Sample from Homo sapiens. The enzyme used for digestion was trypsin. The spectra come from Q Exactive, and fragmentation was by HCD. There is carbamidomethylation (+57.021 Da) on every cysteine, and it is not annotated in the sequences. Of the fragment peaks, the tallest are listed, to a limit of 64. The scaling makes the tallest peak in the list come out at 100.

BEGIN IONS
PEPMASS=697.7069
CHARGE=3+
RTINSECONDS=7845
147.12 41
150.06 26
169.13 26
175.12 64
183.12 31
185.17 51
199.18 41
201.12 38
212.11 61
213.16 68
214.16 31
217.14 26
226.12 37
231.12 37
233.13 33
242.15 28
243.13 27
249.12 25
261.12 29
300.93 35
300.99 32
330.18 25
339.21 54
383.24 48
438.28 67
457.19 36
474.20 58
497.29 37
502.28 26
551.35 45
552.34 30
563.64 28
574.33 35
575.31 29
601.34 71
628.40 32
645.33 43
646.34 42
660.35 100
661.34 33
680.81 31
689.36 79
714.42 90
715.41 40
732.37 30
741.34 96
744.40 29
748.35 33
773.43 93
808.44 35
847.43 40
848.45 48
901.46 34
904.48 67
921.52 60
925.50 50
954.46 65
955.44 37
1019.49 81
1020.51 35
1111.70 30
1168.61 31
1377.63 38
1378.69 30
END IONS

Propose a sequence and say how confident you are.
YPQLVLPNFDMLYNHVK
Confidence: 0.99

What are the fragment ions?
y1+ at 147.12 | a2+ at 233.13 | b2+ at 261.12 | int(PQL) at 339.21 | y3+ at 383.24 | int(PNFD) at 474.20 | y4+ at 497.29 | b4+ at 502.28 | int(PQLVL) at 551.35 | b5+ at 601.34 | y5+ at 660.35 | y11-NH3++ at 680.81 | b6+ at 714.42 | y6+ at 773.43 | y7+ at 904.48 | b8+ at 925.50 | y8+ at 1019.49